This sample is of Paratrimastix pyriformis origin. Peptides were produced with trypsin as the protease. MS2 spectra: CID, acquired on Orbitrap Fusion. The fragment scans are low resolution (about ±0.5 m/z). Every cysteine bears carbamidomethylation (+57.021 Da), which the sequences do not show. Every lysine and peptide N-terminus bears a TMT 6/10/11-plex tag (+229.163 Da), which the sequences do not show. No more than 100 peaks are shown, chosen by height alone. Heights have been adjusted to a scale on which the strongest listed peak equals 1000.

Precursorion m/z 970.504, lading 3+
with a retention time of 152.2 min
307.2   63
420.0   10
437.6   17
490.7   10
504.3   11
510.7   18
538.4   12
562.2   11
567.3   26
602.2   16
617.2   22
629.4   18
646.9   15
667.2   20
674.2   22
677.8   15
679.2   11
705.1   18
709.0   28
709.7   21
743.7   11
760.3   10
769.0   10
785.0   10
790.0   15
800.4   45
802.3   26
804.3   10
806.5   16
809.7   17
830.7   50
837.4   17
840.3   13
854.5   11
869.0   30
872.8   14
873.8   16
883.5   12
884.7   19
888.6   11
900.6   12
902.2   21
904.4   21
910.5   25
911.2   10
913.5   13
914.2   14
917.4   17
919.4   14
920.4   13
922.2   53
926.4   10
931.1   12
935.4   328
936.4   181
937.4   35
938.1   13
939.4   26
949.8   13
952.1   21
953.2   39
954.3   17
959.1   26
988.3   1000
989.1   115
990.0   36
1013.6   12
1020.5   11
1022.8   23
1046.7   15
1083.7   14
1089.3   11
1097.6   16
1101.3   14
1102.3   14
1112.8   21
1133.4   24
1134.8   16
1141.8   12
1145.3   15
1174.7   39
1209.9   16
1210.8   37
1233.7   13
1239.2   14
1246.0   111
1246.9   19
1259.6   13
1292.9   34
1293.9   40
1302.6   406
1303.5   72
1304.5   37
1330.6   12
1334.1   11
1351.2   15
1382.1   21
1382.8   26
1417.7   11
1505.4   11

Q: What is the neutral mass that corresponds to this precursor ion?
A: That works out to 2908.490 Da: (m/z − 1.00728) × 3.

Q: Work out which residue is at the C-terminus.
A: Glutamine, written Q.

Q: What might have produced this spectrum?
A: CPDVDGFLVGGASLKPEFAAICQ [confident]

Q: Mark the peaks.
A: 307.2: y2 | 800.4: b14-H2O++ | 935.4: y8 | 936.4: y8 M+1 | 988.3: b15++ | 1133.4: b8 | 1174.7: b18++ | 1246.0: b20++ | 1292.9: y9 | 1302.6: b21++

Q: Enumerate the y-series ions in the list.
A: y2, y8 and y9.